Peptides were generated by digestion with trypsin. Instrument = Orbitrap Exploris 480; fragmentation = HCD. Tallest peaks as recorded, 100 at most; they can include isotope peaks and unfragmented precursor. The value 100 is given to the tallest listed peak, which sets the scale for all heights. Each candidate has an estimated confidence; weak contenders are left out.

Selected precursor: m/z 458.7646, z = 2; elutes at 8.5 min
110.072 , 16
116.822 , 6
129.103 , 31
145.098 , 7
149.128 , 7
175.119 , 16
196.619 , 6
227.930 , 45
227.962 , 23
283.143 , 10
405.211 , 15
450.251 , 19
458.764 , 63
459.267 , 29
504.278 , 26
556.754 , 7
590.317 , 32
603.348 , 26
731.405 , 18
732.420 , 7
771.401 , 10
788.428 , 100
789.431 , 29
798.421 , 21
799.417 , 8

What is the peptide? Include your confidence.
KGQVVTER - confident, 99%

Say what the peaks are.
175.119	y1+
405.211	y3+
504.278	y4+
603.348	y5+
731.405	y6+
788.428	y7+
771.401	y7-NH3+
450.251	prec-NH3++
458.764	prec++
459.267	prec++ iso1
789.431	y7+ iso1